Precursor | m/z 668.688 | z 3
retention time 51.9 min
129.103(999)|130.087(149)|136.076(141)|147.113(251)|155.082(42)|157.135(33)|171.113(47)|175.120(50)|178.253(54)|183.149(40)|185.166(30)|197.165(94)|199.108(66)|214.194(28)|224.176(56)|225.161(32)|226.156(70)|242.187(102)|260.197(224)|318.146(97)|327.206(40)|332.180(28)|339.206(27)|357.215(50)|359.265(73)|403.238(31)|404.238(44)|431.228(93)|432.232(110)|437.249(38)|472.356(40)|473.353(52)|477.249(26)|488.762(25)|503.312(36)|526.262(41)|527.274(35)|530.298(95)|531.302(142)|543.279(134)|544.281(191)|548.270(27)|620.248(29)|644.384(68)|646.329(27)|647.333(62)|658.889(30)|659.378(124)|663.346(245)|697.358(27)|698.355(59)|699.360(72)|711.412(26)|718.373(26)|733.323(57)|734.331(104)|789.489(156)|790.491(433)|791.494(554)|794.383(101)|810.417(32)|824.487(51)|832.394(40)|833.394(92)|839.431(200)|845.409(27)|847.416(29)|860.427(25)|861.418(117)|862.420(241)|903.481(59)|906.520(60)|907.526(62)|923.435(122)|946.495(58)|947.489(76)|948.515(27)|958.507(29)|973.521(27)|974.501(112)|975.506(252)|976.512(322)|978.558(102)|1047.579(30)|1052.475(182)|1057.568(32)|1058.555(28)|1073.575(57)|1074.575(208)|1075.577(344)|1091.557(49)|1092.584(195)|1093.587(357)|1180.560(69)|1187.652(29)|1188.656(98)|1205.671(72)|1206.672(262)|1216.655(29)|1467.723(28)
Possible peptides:
1) TPKPISSLKEEMPEVYR: 99%
PTMs: none
Calculated mass: 2003.0398 Da
Matched intensity: 16%
Cleavages seen: 11 of 16
Order taken from the database: T1-P2, P4-I5, P13-E14, V15-Y16
Matched peaks: [(136.076, "imm Y"), (171.113, "a2"), (175.120, "y1"), (199.108, "b2"), (327.206, "b3"), (332.180, "y5++"), (404.238, "b8-NH3++"), (437.249, "y3"), (646.329, "y5-NH3"), (647.333, "y10++"), (663.346, "y5"), (711.412, "b7"), (794.383, "y6"), (824.487, "b8"), (839.431, "y14++"), (903.481, "y15++"), (923.435, "y7"), (1052.475, "y8"), (1180.560, "y9"), (1467.723, "y12")]

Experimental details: The sample originates from Moorella thermoacetica ATCC 39073. Sample details: strain: ATCC 39073. For digestion, trypsin was used. Note that the data were acquired on Orbitrap Fusion Lumos with HCD fragmentation.